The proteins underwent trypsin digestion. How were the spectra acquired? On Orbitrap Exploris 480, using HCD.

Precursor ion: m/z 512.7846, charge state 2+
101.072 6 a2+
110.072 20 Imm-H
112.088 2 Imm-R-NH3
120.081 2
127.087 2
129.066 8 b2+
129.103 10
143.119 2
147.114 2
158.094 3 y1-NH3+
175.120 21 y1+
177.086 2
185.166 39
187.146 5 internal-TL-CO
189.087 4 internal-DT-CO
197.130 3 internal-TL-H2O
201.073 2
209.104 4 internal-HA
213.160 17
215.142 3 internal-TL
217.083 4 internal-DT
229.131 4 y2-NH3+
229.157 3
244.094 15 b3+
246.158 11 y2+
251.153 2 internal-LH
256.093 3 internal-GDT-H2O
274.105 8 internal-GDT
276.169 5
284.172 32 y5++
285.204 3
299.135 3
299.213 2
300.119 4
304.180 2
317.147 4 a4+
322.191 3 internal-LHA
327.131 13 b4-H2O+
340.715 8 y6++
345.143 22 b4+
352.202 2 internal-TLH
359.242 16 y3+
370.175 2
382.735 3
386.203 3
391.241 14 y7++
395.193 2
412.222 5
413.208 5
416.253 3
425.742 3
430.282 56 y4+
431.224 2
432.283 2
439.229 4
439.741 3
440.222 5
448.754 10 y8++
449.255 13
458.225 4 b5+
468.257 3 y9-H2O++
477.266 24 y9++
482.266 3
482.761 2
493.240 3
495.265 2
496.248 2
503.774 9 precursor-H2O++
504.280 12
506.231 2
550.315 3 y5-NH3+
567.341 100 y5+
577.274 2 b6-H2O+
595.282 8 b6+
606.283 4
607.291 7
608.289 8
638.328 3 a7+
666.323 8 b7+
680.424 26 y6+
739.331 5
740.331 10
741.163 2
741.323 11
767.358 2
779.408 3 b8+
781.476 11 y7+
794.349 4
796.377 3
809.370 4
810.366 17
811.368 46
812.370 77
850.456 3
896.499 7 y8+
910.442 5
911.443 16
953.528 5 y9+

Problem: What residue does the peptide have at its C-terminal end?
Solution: Residue: arginine (R).

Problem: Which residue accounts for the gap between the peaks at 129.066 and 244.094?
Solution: For a gap of 115.028, the match is aspartate (D), with residue mass 115.027.

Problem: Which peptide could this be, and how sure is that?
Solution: AGDTLHAIAR, 99%

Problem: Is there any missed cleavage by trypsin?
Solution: There are none.

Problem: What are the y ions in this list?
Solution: y1, y2, y3, y4, y5, y6, y7, y8 and y9.

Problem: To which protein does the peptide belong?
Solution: Lytic transglycosylase (C3Y92_03135, A0A4P6HH34, Solidesulfovibrio carbinolicus), residues 558 to 567.